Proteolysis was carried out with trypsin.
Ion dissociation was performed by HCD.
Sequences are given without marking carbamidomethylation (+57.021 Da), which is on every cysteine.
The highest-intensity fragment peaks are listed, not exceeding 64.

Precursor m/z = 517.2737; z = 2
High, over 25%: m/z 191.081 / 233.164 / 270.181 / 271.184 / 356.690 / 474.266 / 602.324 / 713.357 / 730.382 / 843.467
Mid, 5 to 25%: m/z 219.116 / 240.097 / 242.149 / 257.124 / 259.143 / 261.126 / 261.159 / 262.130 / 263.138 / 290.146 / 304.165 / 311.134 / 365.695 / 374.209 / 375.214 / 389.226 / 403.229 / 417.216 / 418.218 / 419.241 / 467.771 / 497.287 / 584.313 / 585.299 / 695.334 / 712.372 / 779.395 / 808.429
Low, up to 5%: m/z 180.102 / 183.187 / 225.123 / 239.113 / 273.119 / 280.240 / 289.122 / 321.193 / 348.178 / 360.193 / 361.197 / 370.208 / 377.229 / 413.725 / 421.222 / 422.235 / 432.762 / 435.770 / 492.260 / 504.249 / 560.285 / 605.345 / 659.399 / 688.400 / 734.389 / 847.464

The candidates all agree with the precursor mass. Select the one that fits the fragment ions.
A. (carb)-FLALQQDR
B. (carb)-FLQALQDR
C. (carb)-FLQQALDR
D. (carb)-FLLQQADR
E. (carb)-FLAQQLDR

C, (carb)-FLQQALDR.

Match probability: 0.99
Marked peaks:
y2 290.146
y3 403.229
y4 474.266
y5 602.324
y6 730.382
y6 2+ 365.695
y7 843.467
y7 2+ 422.235
b1 191.081
b2 304.165
b4 560.285
y2-NH3 273.119
y5-H2O 584.313
y5-NH3 585.299
y6-H2O 712.372
y6-NH3 713.357
y6-H2O 2+ 356.690
y7-NH3 2+ 413.725
int. LQ 242.149
int. QQ 257.124
int. LQQ 370.208